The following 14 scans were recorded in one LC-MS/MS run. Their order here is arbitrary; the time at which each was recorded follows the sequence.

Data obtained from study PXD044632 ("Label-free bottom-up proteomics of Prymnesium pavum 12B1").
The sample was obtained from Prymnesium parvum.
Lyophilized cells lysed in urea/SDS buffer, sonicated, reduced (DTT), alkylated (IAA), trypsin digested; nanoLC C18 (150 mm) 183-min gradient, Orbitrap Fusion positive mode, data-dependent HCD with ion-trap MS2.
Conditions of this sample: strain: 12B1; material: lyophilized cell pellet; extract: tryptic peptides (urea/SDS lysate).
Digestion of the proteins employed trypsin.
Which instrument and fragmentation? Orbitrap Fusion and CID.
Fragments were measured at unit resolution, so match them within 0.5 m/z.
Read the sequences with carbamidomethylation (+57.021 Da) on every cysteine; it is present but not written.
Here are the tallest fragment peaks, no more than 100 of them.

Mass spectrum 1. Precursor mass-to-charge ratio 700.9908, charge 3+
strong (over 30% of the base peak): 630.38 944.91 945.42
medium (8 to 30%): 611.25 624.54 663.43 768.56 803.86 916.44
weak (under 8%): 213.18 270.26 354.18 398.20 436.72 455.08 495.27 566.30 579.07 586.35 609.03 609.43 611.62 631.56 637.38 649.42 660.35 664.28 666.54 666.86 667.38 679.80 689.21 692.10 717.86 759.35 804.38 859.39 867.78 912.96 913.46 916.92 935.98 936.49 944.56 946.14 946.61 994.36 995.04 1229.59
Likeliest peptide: IVGPQATGETCDIVM[+15.9949]DHGGK (near certain)
Fragment matches:
m/z 660.35: y6
m/z 759.35: y7
m/z 689.21: y12++
m/z 717.86: y13++
m/z 768.56: y14++
m/z 803.86: y15++
m/z 867.78: y16++
m/z 916.44: y17++
m/z 611.25: y17+++
m/z 944.91: y18++
m/z 630.38: y18+++
m/z 994.36: y19++
m/z 213.18: b2
m/z 566.30: b6
m/z 1229.59: b12
m/z 935.98: y18-H2O++
m/z 624.54: y11++ or y18-H2O+++
tR = 57.2 min

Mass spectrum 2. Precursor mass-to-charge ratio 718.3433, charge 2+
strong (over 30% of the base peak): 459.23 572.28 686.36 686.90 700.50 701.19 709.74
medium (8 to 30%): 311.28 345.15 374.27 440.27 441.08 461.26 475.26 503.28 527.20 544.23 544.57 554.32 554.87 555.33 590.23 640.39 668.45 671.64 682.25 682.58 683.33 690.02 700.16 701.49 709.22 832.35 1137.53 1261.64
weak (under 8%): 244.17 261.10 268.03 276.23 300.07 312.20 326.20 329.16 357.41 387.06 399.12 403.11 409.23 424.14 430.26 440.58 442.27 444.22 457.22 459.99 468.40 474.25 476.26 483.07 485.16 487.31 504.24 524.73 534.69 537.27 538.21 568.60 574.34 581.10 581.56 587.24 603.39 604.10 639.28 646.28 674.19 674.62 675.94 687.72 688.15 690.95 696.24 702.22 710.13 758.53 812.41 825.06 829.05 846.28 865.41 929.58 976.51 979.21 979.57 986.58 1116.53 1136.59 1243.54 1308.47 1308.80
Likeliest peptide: KAEQM[+15.9949]IEESAQR (near certain)
Fragment matches:
m/z 374.27: y3
m/z 461.26: y4
m/z 590.23: y5
m/z 832.35: y7
m/z 979.57: y8
m/z 554.32: y9++
m/z 329.16: b3
m/z 457.22: b4
m/z 846.28: b7
m/z 1261.64: b11
m/z 444.22: y4-NH3
m/z 572.28: y5-H2O
m/z 311.28: b3-H2O
m/z 440.27: b4-NH3
m/z 587.24: b5-NH3
m/z 1116.53: b10-NH3
m/z 1243.54: b11-H2O
m/z 709.74: parent-H2O++
tR = 18.7 min

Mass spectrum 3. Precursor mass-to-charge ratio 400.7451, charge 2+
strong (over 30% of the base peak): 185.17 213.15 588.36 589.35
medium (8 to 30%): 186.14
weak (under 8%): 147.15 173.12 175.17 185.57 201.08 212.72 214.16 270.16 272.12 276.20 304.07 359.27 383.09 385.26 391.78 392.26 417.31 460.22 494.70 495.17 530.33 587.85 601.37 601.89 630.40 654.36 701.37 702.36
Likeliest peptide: VIGAALEK (near certain)
Fragment matches:
m/z 588.36: y6
m/z 701.37: y7
m/z 213.15: b2
m/z 185.17: a2
m/z 391.78: parent-H2O++
m/z 589.35: y6 M+1
tR = 35.8 min

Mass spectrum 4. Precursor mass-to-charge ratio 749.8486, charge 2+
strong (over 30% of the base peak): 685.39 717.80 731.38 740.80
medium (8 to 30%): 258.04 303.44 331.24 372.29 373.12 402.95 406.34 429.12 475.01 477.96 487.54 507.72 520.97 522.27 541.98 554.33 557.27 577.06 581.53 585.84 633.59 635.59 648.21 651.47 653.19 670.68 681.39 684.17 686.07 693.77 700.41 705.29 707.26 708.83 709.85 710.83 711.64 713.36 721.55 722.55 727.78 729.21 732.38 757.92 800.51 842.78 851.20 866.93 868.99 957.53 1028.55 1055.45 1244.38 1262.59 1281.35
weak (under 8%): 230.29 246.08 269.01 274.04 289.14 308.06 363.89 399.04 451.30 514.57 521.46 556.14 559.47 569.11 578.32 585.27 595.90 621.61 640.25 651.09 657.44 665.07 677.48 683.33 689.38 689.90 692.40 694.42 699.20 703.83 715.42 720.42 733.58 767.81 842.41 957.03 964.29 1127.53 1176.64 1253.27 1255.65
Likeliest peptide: VHSM[+15.9949]ADINGEGQPK (near certain)
Fragment matches:
m/z 372.29: y3
m/z 429.12: y4
m/z 729.21: y7
m/z 842.41: y8
m/z 957.53: y9
m/z 1028.55: y10
m/z 1262.59: y12
m/z 700.41: y13++
m/z 657.44: b6
m/z 1127.53: b11
m/z 1255.65: b12
m/z 740.80: parent-H2O++
tR = 18.8 min

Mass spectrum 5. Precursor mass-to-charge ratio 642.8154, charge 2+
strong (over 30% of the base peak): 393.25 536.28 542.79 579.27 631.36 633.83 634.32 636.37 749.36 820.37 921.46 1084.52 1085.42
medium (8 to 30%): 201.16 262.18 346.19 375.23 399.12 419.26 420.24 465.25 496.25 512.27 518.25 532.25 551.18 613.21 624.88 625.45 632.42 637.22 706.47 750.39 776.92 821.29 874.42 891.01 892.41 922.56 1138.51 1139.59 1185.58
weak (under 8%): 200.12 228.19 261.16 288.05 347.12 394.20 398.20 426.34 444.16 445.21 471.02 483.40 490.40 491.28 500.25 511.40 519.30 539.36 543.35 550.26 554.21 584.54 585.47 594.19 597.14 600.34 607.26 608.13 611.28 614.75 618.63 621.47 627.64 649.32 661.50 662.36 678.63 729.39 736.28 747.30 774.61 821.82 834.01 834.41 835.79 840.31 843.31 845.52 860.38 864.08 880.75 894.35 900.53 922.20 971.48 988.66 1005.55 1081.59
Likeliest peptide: VTYTALGWMDK (near certain)
Fragment matches:
m/z 262.18: y2
m/z 393.25: y3
m/z 579.27: y4
m/z 636.37: y5
m/z 749.36: y6
m/z 820.37: y7
m/z 921.46: y8
m/z 1084.52: y9
m/z 542.79: y9++
m/z 1185.58: y10
m/z 201.16: b2
m/z 465.25: b4
m/z 536.28: b5
m/z 649.32: b6
m/z 706.47: b7
m/z 892.41: b8
m/z 1138.51: b10
m/z 346.19: b3-H2O
m/z 518.25: b5-H2O
m/z 631.36: b6-H2O
m/z 874.42: b8-H2O
m/z 1005.55: b9-H2O
m/z 375.23: y6++ or y3-H2O
m/z 633.83: parent-H2O++
m/z 394.20: y3 M+1
m/z 519.30: b5-H2O M+1
m/z 632.42: b6-H2O M+1
m/z 637.22: y5 M+1
m/z 750.39: y6 M+1
m/z 821.29: y7 M+1
m/z 1085.42: y9 M+1
m/z 1139.59: b10 M+1
tR = 90.5 min

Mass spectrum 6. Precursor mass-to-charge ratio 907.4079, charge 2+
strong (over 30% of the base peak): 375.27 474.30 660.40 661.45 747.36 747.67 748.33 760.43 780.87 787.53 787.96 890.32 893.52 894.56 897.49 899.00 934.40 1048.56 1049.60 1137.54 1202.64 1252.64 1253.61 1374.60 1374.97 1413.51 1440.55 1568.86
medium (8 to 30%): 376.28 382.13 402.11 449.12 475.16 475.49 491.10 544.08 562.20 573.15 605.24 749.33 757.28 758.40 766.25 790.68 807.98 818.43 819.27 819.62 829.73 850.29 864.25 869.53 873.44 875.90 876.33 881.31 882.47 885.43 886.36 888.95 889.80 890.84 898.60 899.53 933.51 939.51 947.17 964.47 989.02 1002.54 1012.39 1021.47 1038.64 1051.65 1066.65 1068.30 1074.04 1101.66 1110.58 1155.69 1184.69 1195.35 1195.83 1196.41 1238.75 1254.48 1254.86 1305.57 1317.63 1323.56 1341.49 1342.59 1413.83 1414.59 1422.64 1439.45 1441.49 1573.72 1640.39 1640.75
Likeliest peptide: GALCCGFDDASSVVTVR (near certain)
Fragment matches:
m/z 375.27: y3
m/z 474.30: y4
m/z 660.40: y6
m/z 747.36: y7
m/z 818.43: y8
m/z 933.51: y9
m/z 1048.56: y10
m/z 1252.64: y12
m/z 402.11: b4
m/z 562.20: b5
m/z 766.25: b7
m/z 881.31: b8
m/z 376.28: y3 M+1
m/z 475.16: y4 M+1
m/z 1049.60: y10 M+1
tR = 86.2 min

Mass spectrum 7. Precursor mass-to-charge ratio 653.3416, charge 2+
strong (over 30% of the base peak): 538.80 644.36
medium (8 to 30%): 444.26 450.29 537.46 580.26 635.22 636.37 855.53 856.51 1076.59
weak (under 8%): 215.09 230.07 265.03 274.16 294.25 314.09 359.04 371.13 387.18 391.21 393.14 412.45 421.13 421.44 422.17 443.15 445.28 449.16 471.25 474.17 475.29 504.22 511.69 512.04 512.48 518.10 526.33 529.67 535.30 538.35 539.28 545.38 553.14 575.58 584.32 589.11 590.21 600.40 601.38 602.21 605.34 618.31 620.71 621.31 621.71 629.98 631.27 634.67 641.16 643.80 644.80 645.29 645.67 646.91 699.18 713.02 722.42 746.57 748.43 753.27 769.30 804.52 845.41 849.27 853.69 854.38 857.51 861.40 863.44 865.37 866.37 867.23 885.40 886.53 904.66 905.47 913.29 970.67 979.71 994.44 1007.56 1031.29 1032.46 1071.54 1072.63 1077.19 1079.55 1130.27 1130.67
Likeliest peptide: AGTPLLTDGWFK (near certain)
Fragment matches:
m/z 294.25: y2
m/z 537.46: y4
m/z 753.27: y6
m/z 866.37: y7
m/z 1076.59: y9
m/z 538.80: y9++
m/z 230.07: b3
m/z 769.30: b8
m/z 635.22: y5-NH3
m/z 580.26: y10-H2O++
m/z 535.30: b6-H2O
m/z 994.44: b10-H2O
m/z 644.36: parent-H2O++
m/z 538.35: y4 M+1
m/z 867.23: y7 M+1
tR = 103.6 min

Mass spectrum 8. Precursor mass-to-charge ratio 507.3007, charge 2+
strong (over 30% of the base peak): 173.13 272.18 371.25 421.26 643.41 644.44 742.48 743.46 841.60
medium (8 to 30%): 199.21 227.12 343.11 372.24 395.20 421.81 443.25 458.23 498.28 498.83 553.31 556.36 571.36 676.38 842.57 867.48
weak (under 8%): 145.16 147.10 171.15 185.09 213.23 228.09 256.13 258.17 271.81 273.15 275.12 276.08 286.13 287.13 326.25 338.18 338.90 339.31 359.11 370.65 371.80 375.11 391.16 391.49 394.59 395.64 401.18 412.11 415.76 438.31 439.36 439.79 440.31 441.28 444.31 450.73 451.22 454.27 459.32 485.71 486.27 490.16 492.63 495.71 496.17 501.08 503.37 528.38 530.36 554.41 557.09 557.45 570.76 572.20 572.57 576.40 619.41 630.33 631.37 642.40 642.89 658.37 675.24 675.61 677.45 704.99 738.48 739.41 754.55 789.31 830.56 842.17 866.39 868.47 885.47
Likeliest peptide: TAVVSLPAGAK (near certain)
Fragment matches:
m/z 147.10: y1
m/z 275.12: y3
m/z 443.25: y5
m/z 556.36: y6
m/z 643.41: y7
m/z 742.48: y8
m/z 841.60: y9
m/z 421.26: y9++
m/z 173.13: b2
m/z 272.18: b3
m/z 371.25: b4
m/z 458.23: b5
m/z 571.36: b6
m/z 739.41: b8
m/z 867.48: b10
m/z 258.17: y3-NH3
m/z 440.31: b5-H2O
m/z 553.31: b6-H2O
m/z 145.16: a2
m/z 498.28: parent-H2O++
m/z 444.31: y5 M+1
m/z 459.32: b5 M+1
m/z 554.41: b6-H2O M+1
m/z 572.20: b6 M+1
m/z 644.44: y7 M+1
m/z 743.46: y8 M+1
m/z 868.47: b10 M+1
tR = 50.2 min

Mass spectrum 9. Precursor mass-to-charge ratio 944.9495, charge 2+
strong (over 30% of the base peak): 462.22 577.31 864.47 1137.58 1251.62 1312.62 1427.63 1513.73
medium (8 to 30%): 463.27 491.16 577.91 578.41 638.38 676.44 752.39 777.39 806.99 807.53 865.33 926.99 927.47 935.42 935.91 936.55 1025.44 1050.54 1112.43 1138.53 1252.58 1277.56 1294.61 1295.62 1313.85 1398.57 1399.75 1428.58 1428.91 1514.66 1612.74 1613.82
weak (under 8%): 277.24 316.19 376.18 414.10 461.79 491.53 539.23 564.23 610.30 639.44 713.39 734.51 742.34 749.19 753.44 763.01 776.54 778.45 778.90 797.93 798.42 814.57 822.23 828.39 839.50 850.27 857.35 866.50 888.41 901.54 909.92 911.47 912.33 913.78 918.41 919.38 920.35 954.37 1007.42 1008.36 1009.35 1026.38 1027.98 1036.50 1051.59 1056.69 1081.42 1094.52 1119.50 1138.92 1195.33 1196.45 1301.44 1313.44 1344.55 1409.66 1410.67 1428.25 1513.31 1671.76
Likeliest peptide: YIVDFNSDASTVDPFAK (near certain)
Fragment matches:
m/z 462.22: y4
m/z 577.31: y5
m/z 676.44: y6
m/z 777.39: y7
m/z 864.47: y8
m/z 935.42: y9
m/z 1050.54: y10
m/z 1137.58: y11
m/z 1251.62: y12
m/z 1398.57: y13
m/z 1513.73: y14
m/z 1612.74: y15
m/z 806.99: y15++
m/z 277.24: b2
m/z 376.18: b3
m/z 491.16: b4
m/z 638.38: b5
m/z 752.39: b6
m/z 839.50: b7
m/z 954.37: b8
m/z 1025.44: b9
m/z 1112.43: b10
m/z 1312.62: b12
m/z 1427.63: b13
m/z 1671.76: b15
m/z 918.41: y9-NH3
m/z 1119.50: y11-H2O
m/z 734.51: b6-H2O
m/z 1007.42: b9-H2O
m/z 1008.36: b9-NH3
m/z 1094.52: b10-H2O
m/z 1196.45: b11-NH3
m/z 1294.61: b12-H2O
m/z 1409.66: b13-H2O
m/z 610.30: a5
m/z 935.91: parent-H2O++
m/z 639.44: b5 M+1
m/z 753.44: b6 M+1
m/z 778.45: y7 M+1
m/z 865.33: y8 M+1
m/z 1009.35: b9-NH3 M+1
m/z 1026.38: b9 M+1
m/z 1051.59: y10 M+1
m/z 1138.53: y11 M+1
m/z 1252.58: y12 M+1
m/z 1313.44: b12 M+1
m/z 1399.75: y13 M+1
m/z 1514.66: y14 M+1
m/z 1613.82: y15 M+1
tR = 104.9 min

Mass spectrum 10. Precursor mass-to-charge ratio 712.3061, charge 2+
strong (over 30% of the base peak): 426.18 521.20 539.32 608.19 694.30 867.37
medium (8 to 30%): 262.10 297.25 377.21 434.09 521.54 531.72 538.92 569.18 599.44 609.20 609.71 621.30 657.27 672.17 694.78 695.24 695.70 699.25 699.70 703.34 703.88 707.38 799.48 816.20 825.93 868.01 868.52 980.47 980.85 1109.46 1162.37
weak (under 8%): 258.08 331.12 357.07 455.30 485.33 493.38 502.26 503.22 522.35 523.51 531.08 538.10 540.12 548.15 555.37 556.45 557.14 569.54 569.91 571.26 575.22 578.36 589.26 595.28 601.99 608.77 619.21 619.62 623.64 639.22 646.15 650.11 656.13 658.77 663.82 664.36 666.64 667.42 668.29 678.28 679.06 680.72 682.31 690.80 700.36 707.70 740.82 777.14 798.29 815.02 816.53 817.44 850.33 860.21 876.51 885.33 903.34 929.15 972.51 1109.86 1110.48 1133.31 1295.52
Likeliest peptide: EGQELCVSSGDSR (near certain)
Fragment matches:
m/z 262.10: y2
m/z 377.21: y3
m/z 434.09: y4
m/z 521.20: y5
m/z 608.19: y6
m/z 707.38: y7
m/z 867.37: y8
m/z 980.47: y9
m/z 1109.46: y10
m/z 557.14: b5
m/z 816.20: b7
m/z 903.34: b8
m/z 1162.37: b11
m/z 503.22: y5-H2O
m/z 850.33: y8-NH3
m/z 297.25: b3-H2O
m/z 426.18: b4-H2O
m/z 539.32: b5-H2O
m/z 699.25: b6-H2O
m/z 798.29: b7-H2O
m/z 885.33: b8-H2O
m/z 972.51: b9-H2O
m/z 703.34: parent-H2O++
tR = 35.6 min

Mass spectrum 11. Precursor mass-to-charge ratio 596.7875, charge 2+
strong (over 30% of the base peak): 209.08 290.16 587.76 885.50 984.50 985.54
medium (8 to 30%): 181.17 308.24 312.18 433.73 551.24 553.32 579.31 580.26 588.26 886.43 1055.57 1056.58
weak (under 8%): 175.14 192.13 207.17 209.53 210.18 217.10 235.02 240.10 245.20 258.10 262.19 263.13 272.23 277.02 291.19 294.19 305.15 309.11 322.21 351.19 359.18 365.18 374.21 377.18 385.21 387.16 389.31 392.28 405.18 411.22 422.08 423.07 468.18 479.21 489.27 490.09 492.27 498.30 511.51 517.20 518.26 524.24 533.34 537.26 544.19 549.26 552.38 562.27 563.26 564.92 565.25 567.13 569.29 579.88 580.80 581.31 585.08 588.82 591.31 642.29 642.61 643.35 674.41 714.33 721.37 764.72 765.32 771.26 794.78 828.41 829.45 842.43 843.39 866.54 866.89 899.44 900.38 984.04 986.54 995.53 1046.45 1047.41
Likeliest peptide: HAVGGEYGAGFK (near certain)
Fragment matches:
m/z 294.19: y2
m/z 351.19: y3
m/z 479.21: y5
m/z 642.29: y6
m/z 828.41: y8
m/z 885.50: y9
m/z 984.50: y10
m/z 1055.57: y11
m/z 209.08: b2
m/z 308.24: b3
m/z 365.18: b4
m/z 551.24: b6
m/z 714.33: b7
m/z 899.44: b10
m/z 1046.45: b11
m/z 290.16: b3-H2O
m/z 181.17: a2
m/z 587.76: parent-H2O++
m/z 552.38: b6 M+1
m/z 829.45: y8 M+1
m/z 886.43: y9 M+1
m/z 900.38: b10 M+1
m/z 985.54: y10 M+1
m/z 1047.41: b11 M+1
m/z 1056.58: y11 M+1
tR = 33.7 min

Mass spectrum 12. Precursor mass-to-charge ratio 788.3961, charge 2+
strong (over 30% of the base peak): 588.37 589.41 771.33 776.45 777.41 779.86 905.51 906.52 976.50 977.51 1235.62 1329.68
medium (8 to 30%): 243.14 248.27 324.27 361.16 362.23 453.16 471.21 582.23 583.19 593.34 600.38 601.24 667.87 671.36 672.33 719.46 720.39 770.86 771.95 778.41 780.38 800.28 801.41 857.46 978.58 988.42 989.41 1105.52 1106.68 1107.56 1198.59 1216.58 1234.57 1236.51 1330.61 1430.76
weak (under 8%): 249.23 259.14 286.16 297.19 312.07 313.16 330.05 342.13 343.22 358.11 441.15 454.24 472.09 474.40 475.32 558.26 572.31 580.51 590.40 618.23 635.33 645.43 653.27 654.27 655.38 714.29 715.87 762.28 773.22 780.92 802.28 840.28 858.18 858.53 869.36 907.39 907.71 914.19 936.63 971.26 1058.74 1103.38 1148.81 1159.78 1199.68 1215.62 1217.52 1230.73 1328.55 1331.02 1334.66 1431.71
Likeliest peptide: ELVEEAEGMNILTK (near certain)
Fragment matches:
m/z 248.27: y2
m/z 361.16: y3
m/z 474.40: y4
m/z 588.37: y5
m/z 719.46: y6
m/z 776.45: y7
m/z 905.51: y8
m/z 976.50: y9
m/z 1105.52: y10
m/z 1234.57: y11
m/z 243.14: b2
m/z 342.13: b3
m/z 471.21: b4
m/z 600.38: b5
m/z 671.36: b6
m/z 800.28: b7
m/z 857.46: b8
m/z 988.42: b9
m/z 1215.62: b11
m/z 1328.55: b12
m/z 343.22: y3-H2O
m/z 1216.58: y11-H2O
m/z 324.27: b3-H2O
m/z 582.23: b5-H2O
m/z 653.27: b6-H2O
m/z 1198.59: b11-NH3
m/z 572.31: a5
m/z 453.16: b4-H2O or y8++
m/z 779.86: parent-H2O++
m/z 780.38: parent-NH3++
m/z 672.33: b6 M+1
m/z 1199.68: b11-NH3 M+1
tR = 91.7 min

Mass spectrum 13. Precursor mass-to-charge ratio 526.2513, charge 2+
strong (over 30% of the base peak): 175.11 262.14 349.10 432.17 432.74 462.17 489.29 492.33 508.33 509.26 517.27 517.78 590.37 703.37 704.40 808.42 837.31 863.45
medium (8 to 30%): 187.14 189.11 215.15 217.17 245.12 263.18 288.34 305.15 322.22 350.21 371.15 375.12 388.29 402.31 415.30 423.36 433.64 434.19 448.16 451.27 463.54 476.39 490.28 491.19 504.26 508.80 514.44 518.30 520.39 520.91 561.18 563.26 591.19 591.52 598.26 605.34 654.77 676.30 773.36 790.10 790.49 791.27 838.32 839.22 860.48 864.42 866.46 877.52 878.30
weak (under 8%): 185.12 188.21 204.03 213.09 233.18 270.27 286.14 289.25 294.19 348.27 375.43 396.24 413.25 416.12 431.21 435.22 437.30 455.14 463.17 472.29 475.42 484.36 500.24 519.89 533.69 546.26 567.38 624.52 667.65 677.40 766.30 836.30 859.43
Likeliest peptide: GMCITNLSR (near certain)
Fragment matches:
m/z 175.11: y1
m/z 262.14: y2
m/z 375.12: y3
m/z 489.29: y4
m/z 590.37: y5
m/z 703.37: y6
m/z 863.45: y7
m/z 432.17: y7++
m/z 189.11: b2
m/z 349.10: b3
m/z 462.17: b4
m/z 563.26: b5
m/z 790.49: b7
m/z 877.52: b8
m/z 472.29: y4-NH3
m/z 773.36: b7-NH3
m/z 859.43: b8-H2O
m/z 245.12: y2-NH3 or y4++
m/z 517.27: parent-H2O++
m/z 350.21: b3 M+1
m/z 463.17: b4 M+1
m/z 591.19: y5 M+1
m/z 864.42: y7 M+1
tR = 57.8 min

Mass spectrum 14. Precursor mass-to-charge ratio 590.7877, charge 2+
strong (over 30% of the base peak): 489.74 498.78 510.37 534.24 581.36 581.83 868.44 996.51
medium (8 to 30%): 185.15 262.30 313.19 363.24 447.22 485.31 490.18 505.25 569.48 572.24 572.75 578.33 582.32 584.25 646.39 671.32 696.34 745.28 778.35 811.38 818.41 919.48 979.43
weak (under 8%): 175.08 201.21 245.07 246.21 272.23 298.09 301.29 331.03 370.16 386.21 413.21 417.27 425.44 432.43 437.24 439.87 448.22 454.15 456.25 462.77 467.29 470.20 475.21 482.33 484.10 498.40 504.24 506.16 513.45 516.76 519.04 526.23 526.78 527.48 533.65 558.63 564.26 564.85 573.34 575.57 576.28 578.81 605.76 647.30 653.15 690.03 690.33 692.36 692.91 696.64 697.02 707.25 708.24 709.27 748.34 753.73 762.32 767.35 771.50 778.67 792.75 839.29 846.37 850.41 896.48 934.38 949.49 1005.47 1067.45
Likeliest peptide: LAQGDWFTSR (near certain)
Fragment matches:
m/z 175.08: y1
m/z 262.30: y2
m/z 363.24: y3
m/z 510.37: y4
m/z 696.34: y5
m/z 811.38: y6
m/z 868.44: y7
m/z 996.51: y8
m/z 498.78: y8++
m/z 1067.45: y9
m/z 534.24: y9++
m/z 185.15: b2
m/z 313.19: b3
m/z 370.16: b4
m/z 485.31: b5
m/z 671.32: b6
m/z 818.41: b7
m/z 919.48: b8
m/z 850.41: y7-H2O
m/z 979.43: y8-NH3
m/z 489.74: y8-H2O++
m/z 467.29: b5-H2O
m/z 581.36: parent-H2O++
tR = 76.5 min